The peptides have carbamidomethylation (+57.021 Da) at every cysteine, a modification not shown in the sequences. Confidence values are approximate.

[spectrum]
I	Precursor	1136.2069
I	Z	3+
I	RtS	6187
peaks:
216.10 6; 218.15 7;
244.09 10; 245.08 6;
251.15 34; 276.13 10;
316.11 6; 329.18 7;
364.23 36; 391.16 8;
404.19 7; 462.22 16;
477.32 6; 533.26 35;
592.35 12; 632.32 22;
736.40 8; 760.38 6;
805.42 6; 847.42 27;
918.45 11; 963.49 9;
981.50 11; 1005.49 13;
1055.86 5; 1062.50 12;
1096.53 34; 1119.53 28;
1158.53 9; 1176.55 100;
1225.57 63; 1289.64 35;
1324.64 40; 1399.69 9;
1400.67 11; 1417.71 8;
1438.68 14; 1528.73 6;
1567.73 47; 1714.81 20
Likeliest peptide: no reliable match
Neutral mass: 3405.599 Da

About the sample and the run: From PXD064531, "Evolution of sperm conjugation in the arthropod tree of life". Conditions of this sample: organism: Cuerna striata; material: spermatostyles (pooled from several males); extract: SDS-PAGE gel slice, in-gel tryptic digest; fraction: gel slice 3. The protein sample was treated with trypsin for digestion. MS instrument: Orbitrap Fusion Lumos.